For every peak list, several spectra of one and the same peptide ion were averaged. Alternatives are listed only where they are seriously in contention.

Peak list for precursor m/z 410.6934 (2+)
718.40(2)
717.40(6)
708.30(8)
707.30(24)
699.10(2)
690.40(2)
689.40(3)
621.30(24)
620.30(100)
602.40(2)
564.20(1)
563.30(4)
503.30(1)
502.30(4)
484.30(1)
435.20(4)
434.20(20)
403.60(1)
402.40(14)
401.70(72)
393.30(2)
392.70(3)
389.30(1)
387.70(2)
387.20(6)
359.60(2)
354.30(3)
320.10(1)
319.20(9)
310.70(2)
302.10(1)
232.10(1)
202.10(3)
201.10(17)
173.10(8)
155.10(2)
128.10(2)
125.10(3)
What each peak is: 173.10 -> a2, 201.10 -> b2, 319.20 -> y3, 354.30 -> y7++, 387.20 -> b4, 401.70 -> precursor-H2O++, 434.20 -> y4, 435.20 -> y4 M+1, 502.30 -> b5, 503.30 -> b5 M+1, 563.30 -> y5, 564.20 -> y5 M+1, 620.30 -> y6, 621.30 -> y6 M+1, 689.40 -> y7-H2O, 707.30 -> y7, 708.30 -> y7 M+1
Matches: {"LSGEDSGR": "99%"}
Elemental formula: C31H53N11O15
Theoretical neutral mass: 819.3723 Da
Matched intensity: 85%
Cleavages seen: 5 of 7
Taxon: Escherichia coli

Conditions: Organism of origin: Escherichia coli. Fragment ions were generated by CID. Fragment m/z values are accurate only to about 0.5.